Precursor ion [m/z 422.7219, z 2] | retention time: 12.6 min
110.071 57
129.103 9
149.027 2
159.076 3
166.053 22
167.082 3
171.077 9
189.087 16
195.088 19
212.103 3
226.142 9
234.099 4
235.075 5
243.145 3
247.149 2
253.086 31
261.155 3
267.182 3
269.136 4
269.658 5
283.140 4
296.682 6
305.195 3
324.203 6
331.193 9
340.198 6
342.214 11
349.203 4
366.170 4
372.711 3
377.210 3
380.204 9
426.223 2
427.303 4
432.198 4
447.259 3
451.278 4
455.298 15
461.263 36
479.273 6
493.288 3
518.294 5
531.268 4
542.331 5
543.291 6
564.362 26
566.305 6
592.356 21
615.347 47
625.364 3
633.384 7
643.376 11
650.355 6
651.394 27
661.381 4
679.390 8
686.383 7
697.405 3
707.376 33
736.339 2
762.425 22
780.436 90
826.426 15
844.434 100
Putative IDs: {"HGGKVLSM[Oxidation]": "99%"}
Modified residues: oxidation on M8; Formula: C35H61N11O11S; Theoretical neutral mass: 843.4273 Da; Precursor error: +2.3 ppm; Explained intensity: 59%; Bonds covered: 6 of 7; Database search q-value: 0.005; From protein: Bifunctional 3'-phosphoadenosine 5'-phosphosulfate synthase 2 (PAPSS2, O95340); Position in protein: 531-538; Species: Homo sapiens; Neutral mass: 843.429 Da
Ions assigned: 166.053: y1, 253.086: y2, 366.170: y3, 650.355: y6, 707.376: y7, 195.088: b2, 380.204: b4, 479.273: b5, 592.356: b6, 296.682: b6 2+, 679.390: b7, 340.198: b7 2+, 189.087: y2-CH4SO, 235.075: y2-H2O, 643.376: y7-CH4SO, 234.099: b3-H2O, 461.263: b5-H2O, 661.381: b7-H2O, 331.193: b7-H2O 2+, 451.278: a5, 564.362: a6, 651.394: a7, 844.434: parent, 243.145: int GGK, 342.214: int GGKV, 110.071: immonium H
Another precursor seems to contribute: ASAPANVSK (2+, m/z 422.73): 159.076: b2, 447.259: y4, 518.294: y5, 615.347: y6, 686.383: y7

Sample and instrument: Source species: Homo sapiens. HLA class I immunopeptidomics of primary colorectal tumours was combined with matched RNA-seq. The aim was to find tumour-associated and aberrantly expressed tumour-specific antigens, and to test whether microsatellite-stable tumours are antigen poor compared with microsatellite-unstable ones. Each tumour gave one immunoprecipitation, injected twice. Recorded for this sample: material: primary tumor tissue (colon); clinical group: gastrointestinal stromal tumor; extract: HLA class I peptides (W6/32 immunoprecipitation). Undigested sample; no protease applied. Spectrometer: Orbitrap Ascend.